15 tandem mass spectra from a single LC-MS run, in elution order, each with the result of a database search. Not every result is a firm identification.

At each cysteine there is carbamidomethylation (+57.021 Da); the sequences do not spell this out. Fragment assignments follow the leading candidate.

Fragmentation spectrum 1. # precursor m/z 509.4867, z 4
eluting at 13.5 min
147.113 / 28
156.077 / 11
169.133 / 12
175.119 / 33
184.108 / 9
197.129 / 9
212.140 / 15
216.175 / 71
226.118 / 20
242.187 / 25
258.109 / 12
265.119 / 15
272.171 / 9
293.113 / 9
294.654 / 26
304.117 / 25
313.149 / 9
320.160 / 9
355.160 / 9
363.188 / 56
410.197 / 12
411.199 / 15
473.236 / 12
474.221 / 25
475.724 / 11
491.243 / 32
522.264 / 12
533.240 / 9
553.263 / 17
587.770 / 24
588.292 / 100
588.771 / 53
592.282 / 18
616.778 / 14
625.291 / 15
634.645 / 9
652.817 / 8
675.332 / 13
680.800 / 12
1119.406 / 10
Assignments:
  147.113 y1
  363.188 y3
  491.243 y4
  294.654 y5^2
  675.332 y6
  242.187 b2
  616.778 b10^2
  680.800 b11^2
  473.236 y4-H2O
  474.221 y4-NH3
  410.197 b7-H2O^2
  226.118 PQ internal
  258.109 EQ internal
  265.119 YE-CO internal
  293.113 YE internal
  313.149 QSP internal
Ranking:
1. IKYESTDHEEQSPQSEK (probable, 90%)

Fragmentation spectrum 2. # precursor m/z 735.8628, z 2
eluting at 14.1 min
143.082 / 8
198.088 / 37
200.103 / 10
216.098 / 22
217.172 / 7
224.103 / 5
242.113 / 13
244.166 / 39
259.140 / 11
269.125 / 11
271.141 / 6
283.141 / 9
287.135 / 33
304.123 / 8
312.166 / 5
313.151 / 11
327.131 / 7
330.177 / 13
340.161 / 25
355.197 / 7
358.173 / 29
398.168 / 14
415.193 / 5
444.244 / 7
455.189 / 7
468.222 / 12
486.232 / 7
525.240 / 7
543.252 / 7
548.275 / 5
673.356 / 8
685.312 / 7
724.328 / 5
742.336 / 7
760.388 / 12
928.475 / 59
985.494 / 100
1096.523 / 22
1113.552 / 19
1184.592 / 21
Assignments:
  244.166 y2
  444.244 y4
  673.356 y6
  760.388 y7
  928.475 y9
  985.494 y10
  1113.552 y11
  1184.592 y12
  216.098 b3
  287.135 b4
  358.173 b5
  486.232 b6
  543.252 b7
  355.197 y3-H2O
  1096.523 y11-NH3
  548.275 y11-H2O^2
  198.088 b3-H2O
  269.125 b4-H2O
  340.161 b5-H2O
  468.222 b6-H2O
  525.240 b7-H2O
  259.140 a4
  330.177 a5
  143.082 AA internal
  200.103 AQ internal
  271.141 AAQ internal
  283.141 QGP internal
  313.151 GPAS internal
Ranking:
1. GSAAAQGPASTQAEPK (secure, 99%)

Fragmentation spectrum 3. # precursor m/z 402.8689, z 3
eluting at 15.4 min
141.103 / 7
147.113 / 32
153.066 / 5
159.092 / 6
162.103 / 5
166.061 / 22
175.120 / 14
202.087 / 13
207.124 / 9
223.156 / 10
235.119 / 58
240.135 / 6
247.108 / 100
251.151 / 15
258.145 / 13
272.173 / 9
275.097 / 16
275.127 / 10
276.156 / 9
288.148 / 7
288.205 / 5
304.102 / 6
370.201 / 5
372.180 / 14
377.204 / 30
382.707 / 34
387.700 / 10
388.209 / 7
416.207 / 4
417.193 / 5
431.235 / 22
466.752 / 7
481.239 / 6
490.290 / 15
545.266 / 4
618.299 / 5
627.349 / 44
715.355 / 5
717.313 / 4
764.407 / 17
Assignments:
  147.113 y1
  276.156 y2
  377.204 y3
  490.290 y4
  627.349 y5
  764.407 y6
  382.707 y6^2
  431.235 y7^2
  466.752 y8^2
  717.313 b6
  258.145 y2-H2O
  247.108 a2
  207.124 PH-CO internal
  223.156 HI-CO internal
  235.119 PH internal
  251.151 HI internal
  275.127 HH internal
  372.180 PHH internal
  388.209 HHI internal
  481.239 HITE internal
  715.355 PHHITE internal
Ranking:
1. [-17.0265]-QYAPHHITEK (secure, 99%)

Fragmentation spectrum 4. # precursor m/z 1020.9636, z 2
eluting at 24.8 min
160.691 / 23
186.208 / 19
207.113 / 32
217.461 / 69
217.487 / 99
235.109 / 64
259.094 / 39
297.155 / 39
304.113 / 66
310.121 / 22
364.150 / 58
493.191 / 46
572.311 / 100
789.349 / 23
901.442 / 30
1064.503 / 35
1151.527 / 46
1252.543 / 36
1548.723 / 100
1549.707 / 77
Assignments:
  572.311 y5
  901.442 y8
  1064.503 y9
  1151.527 y10
  1548.723 y14
  235.109 b2
  364.150 b3
  493.191 b4
  789.349 b7
  207.113 a2
  259.094 EE internal
  297.155 PAQ internal
Ranking:
1. YAEEPAQTSYAEEPAQTR (probable, 90%)

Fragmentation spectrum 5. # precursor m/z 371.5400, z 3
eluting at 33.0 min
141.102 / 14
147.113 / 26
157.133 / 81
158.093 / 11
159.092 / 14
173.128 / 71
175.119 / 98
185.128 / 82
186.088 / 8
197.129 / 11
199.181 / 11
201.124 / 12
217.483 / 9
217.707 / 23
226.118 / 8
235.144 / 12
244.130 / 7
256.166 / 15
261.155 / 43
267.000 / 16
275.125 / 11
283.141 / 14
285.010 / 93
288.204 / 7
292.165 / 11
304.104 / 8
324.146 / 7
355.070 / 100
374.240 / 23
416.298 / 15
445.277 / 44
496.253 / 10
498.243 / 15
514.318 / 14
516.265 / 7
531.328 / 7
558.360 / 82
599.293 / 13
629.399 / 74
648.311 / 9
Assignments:
  175.119 y1
  498.243 y4
  599.293 y5
  201.124 b2
  514.318 b5
  158.093 y1-NH3
  173.128 a2
Ranking:
1. SILSLTHEGR (probable, 90%)

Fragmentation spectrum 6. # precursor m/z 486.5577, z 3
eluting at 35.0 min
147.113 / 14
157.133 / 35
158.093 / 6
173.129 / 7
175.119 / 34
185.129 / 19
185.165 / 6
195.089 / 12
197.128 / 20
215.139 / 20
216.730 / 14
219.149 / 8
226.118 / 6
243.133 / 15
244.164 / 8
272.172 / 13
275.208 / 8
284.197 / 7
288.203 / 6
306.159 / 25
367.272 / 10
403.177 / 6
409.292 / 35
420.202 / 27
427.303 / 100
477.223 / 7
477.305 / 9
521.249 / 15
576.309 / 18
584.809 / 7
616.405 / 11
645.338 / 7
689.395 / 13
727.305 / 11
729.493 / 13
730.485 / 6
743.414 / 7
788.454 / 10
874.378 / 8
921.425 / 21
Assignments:
  175.119 y1
  288.203 y2
  921.425 y7
  158.093 y1-NH3
Ranking:
1. NDLGHPFCDNLR (probable, 90%)

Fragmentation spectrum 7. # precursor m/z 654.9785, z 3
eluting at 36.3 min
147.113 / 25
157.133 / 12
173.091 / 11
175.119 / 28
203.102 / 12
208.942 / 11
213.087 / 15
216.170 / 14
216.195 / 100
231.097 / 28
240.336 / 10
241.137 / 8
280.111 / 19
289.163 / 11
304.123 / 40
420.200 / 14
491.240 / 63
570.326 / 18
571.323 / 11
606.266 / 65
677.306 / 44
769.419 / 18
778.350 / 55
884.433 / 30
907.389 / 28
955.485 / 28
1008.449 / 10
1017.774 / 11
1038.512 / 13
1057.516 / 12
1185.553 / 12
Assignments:
  175.119 y1
  289.163 y2
  420.200 y3
  491.240 y4
  606.266 y5
  677.306 y6
  778.350 y7
  907.389 y8
  1008.449 y9
  769.419 b6
  884.433 b7
  955.485 b8
  1185.553 b10
  1038.512 b9-H2O
  173.091 AT internal
  203.102 TE-CO internal
  213.087 TE-H2O internal
  231.097 TE internal
Ranking:
1. LQRELEDATETADAMNR (secure, 99%)

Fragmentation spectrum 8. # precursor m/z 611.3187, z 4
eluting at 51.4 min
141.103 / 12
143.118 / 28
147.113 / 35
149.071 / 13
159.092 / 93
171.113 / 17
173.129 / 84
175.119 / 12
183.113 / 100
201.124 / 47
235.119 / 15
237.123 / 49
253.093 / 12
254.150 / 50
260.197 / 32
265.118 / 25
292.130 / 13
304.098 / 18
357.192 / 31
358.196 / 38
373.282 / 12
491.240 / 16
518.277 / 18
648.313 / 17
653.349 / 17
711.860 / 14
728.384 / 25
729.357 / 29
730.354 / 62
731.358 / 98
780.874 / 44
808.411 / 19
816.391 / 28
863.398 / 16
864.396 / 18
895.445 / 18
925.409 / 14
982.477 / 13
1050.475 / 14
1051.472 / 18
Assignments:
  147.113 y1
  653.349 y13^2
  253.093 b2
  648.313 b6
  925.409 b8
  729.357 b14-H2O^2
Ranking:
1. DHPALNYNIVSGPPSHNIVVNGK (uncertain, 60%)
Probable second peptide in the scan: AGLSSGFIGCVR (2+, m/z 612.31): y1 175.119, y4 491.240, y7 808.411, y8 895.445, y9 982.477

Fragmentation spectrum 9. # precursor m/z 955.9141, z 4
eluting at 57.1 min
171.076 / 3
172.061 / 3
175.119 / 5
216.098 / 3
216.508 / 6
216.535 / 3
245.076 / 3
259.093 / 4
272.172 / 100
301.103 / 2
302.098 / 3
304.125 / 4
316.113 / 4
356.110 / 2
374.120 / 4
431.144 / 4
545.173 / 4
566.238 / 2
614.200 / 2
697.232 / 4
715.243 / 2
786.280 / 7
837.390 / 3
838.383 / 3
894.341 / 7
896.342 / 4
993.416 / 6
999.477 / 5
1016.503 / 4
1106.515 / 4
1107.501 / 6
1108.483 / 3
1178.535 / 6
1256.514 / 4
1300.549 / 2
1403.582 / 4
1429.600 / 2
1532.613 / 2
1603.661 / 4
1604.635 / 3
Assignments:
  175.119 y1
  272.172 y2
  837.390 y7
  216.098 b2
  1016.503 b9
  999.477 b9-NH3
  245.076 ED internal
  259.093 EE internal
  302.098 GED internal
  316.113 GEE internal
  356.110 EDE-H2O internal
  374.120 EDE internal
  431.144 EGED internal
Ranking:
1. QSSVVRETENGEEGEDEAAEFGEEDLFHQQGDPR (uncertain, 60%)

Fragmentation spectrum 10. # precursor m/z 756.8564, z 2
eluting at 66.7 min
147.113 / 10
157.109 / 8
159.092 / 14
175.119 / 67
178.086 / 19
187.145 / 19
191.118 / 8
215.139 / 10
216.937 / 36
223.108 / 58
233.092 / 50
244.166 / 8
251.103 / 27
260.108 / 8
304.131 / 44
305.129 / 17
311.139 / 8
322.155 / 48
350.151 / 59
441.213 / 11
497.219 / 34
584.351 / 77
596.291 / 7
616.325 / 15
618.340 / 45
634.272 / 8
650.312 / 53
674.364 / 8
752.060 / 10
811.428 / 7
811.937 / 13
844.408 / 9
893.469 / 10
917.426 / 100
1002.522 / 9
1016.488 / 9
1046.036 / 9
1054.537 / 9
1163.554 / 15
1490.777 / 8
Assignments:
  175.119 y1
  634.272 y5
  917.426 y8
  1016.488 y9
  1163.554 y10
  350.151 b2
  497.219 b3
  596.291 b4
  157.109 y1-H2O
  322.155 a2
  159.092 imm. W
Ranking:
1. WYFVPSVGQCNR (probable, 90%)

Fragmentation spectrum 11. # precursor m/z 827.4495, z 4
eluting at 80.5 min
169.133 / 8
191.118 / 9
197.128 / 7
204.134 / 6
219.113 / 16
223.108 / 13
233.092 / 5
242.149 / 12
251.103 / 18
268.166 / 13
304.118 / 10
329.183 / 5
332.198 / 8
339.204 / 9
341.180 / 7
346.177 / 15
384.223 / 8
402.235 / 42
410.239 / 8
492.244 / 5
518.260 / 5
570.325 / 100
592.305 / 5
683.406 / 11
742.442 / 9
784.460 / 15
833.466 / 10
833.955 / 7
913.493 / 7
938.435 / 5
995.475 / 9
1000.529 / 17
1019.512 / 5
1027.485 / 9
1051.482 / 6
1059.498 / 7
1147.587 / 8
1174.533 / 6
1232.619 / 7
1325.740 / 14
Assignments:
  742.442 y7
  410.239 y13^3
  1325.740 y14
  833.466 y18^2
  219.113 b2
  332.198 b3
  518.260 b5
  1019.512 b10
  1232.619 b13
  329.183 y3-H2O
  570.325 y12-H2O^2
  191.118 a2
  169.133 PV-CO internal
  197.128 PV internal
  242.149 VAA internal
  268.166 APV internal
  339.204 AAPV internal
  341.180 AAPT internal
Ranking:
1. AFLADPSAFVAAAPVAAAPTAAPAATTAAPAKVEAK (probable, 90%)

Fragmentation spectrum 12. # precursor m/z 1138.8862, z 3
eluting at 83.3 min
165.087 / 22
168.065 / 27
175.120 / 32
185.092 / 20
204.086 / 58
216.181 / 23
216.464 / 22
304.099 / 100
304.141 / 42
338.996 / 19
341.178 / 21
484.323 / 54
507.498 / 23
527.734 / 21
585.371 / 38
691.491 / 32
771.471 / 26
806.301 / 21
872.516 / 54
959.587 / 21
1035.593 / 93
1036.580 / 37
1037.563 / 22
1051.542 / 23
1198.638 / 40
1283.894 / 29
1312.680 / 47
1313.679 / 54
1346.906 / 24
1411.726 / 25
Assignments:
  175.120 y1
  484.323 y4
  585.371 y5
  771.471 y7
  872.516 y8
  1035.593 y9
  1198.638 y10
  1312.680 y11
  1313.679 y11+i
Ranking:
1. GKNQAFIEMHTEEAANTMVNYYTSVTPVLR (probable, 90%)

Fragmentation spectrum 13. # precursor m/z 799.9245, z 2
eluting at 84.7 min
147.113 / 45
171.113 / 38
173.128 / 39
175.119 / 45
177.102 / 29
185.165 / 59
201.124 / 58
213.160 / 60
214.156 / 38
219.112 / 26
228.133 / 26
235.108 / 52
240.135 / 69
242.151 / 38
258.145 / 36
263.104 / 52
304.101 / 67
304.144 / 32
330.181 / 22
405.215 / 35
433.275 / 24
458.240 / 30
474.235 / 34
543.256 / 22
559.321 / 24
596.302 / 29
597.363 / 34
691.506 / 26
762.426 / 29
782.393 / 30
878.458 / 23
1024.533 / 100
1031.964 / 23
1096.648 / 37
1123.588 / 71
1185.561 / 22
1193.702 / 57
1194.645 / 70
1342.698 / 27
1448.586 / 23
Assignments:
  147.113 y1
  433.275 y4
  762.426 y7
  1024.533 y9
  1123.588 y10
  1194.645 y11
  258.145 b3
  405.215 b4
  240.135 b3-H2O
  458.240 b5-H2O
Ranking:
1. GSIFAVFDSIESAKK (secure, 99%)

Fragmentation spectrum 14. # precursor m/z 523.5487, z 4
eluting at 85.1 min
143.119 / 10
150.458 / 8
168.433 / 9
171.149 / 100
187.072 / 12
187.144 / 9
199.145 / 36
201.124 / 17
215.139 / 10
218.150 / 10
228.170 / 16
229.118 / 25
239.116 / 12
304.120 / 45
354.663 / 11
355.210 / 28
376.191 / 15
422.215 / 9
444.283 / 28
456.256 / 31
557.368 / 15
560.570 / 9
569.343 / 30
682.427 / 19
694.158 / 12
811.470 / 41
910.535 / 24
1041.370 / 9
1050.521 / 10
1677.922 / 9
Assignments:
  218.150 y2
  355.210 y3
  456.256 y4
  569.343 y5
  682.427 y6
  811.470 y7
  910.535 y8
  199.145 b2
  201.124 y2-NH3
  171.149 a2
  187.144 TL-CO internal
  215.139 TL internal
  228.170 VK internal
  229.118 VE internal
  239.116 TH internal
Ranking:
1. VVVKAPDEETLVELLTHAK (probable, 90%)

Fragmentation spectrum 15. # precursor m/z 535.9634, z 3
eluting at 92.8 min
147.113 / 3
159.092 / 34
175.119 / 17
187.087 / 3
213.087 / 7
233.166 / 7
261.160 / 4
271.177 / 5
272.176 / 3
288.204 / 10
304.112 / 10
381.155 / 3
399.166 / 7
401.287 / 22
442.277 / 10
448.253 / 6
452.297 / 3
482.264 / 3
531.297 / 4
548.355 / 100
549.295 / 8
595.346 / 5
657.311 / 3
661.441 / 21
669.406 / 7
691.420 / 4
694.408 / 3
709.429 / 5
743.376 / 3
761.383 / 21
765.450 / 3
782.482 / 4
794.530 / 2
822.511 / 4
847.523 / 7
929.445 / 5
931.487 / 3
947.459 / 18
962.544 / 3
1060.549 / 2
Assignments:
  147.113 y1
  482.264 y4
  595.346 y5
  694.408 y6
  765.450 y7
  657.311 b5
  159.092 imm. W
Ranking:
1. NWREALAAVLTYAK (probable, 90%)
Probable second peptide in the scan: KVGYTPDWIFLLR (3+, m/z 536.64): y1 175.119, y2 288.204, y3 401.287, b4 448.253, y4 548.355, y5 661.441, b7 761.383, y6 847.523, b8 947.459, y7 962.544, b9 1060.549

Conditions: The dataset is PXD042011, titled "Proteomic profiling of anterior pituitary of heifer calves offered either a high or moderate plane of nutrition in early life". The biological source of the sample is Bos taurus. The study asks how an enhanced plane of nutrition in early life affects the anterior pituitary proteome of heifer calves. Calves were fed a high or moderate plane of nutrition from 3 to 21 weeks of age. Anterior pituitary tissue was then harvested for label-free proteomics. Sample conditions: material: anterior pituitary; time: 21 weeks of age. The proteins underwent trypsin digestion. The mass spectrometer used was Q Exactive HF, with HCD as the fragmentation method.